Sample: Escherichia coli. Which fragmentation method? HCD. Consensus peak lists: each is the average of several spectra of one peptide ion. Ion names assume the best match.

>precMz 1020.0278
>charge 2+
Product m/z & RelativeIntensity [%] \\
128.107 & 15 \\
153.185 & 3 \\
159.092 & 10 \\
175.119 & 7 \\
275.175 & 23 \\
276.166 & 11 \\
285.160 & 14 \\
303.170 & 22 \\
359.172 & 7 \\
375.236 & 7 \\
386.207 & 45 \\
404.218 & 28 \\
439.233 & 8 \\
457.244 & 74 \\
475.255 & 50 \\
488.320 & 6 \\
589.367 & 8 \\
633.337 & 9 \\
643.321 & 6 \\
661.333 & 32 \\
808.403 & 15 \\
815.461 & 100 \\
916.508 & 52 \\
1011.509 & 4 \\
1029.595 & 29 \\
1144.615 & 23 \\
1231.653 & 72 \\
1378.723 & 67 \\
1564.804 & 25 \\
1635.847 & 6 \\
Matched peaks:
m/z 128.107: a1
m/z 159.092: W immonium
m/z 175.119: y1
m/z 275.175: a2
m/z 276.166: y2
m/z 285.160: b2-H2O
m/z 303.170: b2
m/z 359.172: TAW internal
m/z 375.236: y3
m/z 386.207: b3-H2O
m/z 404.218: b3
m/z 457.244: b4-H2O
m/z 475.255: b4
m/z 488.320: y4
m/z 589.367: y5
m/z 633.337: a5
m/z 643.321: b5-H2O
m/z 661.333: b5
m/z 808.403: b6
m/z 815.461: y7
m/z 916.508: y8
m/z 1011.509: parent-NH3^2+
m/z 1029.595: y9
m/z 1144.615: y10
m/z 1231.653: y11
m/z 1378.723: y12
m/z 1564.804: y13
m/z 1635.847: y14
Rank 1: (ac)-LFTAWFSDLTPETLVTR
Probability correct: 99%
Competing matches: none in contention
Molecular formula: C96H143N21O28; Theoretical neutral mass: 2038.0411 Da; Explained intensity: 99%; Backbone bonds with an ion: 14 of 16